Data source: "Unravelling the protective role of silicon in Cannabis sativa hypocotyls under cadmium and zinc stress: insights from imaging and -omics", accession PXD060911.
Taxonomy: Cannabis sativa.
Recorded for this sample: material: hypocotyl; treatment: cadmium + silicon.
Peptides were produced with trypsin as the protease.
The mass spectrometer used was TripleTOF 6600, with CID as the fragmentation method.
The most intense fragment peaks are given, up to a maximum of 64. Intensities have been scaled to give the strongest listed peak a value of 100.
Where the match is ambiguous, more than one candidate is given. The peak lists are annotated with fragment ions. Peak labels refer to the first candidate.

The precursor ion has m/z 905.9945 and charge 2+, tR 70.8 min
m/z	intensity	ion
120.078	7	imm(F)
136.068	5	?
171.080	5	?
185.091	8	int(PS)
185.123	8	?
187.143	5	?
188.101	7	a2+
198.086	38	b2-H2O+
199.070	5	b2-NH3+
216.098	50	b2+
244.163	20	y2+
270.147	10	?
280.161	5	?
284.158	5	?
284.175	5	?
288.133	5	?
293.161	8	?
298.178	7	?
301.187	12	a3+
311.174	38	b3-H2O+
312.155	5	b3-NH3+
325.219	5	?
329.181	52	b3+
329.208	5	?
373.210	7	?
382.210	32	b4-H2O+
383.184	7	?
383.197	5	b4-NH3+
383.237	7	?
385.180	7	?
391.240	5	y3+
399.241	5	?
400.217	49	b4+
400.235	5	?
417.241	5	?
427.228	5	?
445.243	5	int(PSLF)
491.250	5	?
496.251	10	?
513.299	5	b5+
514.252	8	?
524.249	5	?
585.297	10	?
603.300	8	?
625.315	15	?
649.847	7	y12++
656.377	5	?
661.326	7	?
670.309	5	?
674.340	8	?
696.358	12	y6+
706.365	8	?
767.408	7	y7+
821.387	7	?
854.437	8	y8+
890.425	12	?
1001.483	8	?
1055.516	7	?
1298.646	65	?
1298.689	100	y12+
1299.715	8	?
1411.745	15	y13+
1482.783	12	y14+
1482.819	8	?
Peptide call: NTIALPSLFSAAFSFPK (near certain, 99%)
PTMs: none | Formula: C87H131N19O23 | Monoisotopic mass: 1809.9665 Da | Precursor error: +4.4 ppm | Explained intensity: 60% | Bond coverage: 9 of 16 | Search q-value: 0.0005 | Neutral mass: 1809.974 Da